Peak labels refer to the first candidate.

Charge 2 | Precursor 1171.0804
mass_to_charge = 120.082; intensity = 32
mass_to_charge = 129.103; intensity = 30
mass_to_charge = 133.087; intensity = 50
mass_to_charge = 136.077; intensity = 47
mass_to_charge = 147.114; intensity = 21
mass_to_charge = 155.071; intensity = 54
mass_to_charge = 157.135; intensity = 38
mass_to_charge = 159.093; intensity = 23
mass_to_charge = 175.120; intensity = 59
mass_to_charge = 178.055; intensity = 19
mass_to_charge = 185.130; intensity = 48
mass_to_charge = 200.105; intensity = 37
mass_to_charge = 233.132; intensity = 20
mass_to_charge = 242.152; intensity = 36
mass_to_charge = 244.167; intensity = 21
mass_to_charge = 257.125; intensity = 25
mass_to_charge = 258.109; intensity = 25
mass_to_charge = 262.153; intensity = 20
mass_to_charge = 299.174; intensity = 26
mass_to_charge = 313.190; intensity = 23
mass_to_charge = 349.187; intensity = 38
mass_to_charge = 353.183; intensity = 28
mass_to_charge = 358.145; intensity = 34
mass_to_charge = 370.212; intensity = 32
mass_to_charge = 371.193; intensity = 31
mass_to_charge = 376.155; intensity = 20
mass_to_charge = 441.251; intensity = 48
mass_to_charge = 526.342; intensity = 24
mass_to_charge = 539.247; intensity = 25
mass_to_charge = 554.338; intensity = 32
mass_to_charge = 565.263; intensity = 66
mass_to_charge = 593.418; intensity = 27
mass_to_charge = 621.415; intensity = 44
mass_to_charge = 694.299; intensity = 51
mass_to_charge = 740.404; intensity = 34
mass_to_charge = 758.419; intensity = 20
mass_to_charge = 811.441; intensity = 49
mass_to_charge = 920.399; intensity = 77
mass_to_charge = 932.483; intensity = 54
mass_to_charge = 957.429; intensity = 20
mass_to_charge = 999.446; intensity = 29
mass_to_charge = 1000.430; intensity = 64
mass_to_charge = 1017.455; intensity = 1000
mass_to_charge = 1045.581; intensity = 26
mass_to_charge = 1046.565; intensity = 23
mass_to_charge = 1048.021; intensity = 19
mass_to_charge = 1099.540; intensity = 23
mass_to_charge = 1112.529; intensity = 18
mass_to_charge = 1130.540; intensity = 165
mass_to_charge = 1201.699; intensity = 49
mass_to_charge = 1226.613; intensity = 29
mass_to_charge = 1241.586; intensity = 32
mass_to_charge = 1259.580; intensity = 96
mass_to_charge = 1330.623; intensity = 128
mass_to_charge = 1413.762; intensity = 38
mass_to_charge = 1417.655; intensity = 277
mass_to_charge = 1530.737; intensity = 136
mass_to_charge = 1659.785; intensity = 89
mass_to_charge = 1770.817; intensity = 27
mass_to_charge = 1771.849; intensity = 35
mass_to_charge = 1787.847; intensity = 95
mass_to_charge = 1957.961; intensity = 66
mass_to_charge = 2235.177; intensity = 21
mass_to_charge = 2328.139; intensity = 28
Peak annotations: y1 +R = 175.120, y2 +S = 262.153, y3 +S = 349.187, y5 +SE = 565.263, y6 +E = 694.299, y8 +PE = 920.399, y9 +P = 1017.455, y10 +L = 1130.540, y11 +E = 1259.580, y12 +A = 1330.623, y13 +S = 1417.655, y14 +L = 1530.737, y15 +E = 1659.785, y16 +Q = 1787.847, y18 +GI = 1957.961, b2 +AI = 185.130, b5 +AQG = 441.251, b6 +I = 554.338, b8 +QE = 811.441, y9-H2O = 999.446, y9-NH3 = 1000.430, y10-H2O = 1112.529, y11-H2O = 1241.586, y16-NH3 = 1770.817, a2 = 157.135, a6 = 526.342, internal AQ = 200.105, internal IQ = 242.152, internal AQG = 257.125, internal QE = 258.109, internal QGI = 299.174, internal IAQ = 313.190, internal IQE-H2O = 353.183, internal IAQG = 370.212, internal IQE = 371.193
Shortlist:
  AIAQGIQELSAELPPEESESSR: 0.99
Elemental formula: C98H161N27O39
Calculated mass: 2340.1445 Da
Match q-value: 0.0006
Protein: Rho GTPase-activating protein 27 (ARHGAP27, Q6ZUM4)
Location: 606-627
Protein's organism: Homo sapiens
Neutral mass: 2340.146 Da
Order taken from the database: A1-I2, A3-Q4, P15-E16, S18-E19

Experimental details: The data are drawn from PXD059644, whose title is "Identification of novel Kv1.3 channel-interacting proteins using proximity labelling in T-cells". Material from Homo sapiens was analysed. Sample details: strain: Jurkat clone E6-1; material: cells; medium: RPMI-1640 with 10% FBS. Proteolysis was carried out with trypsin. What were the spectra measured on? Q Exactive. Fragments with a clear isotope pattern were recalculated as singly charged ions.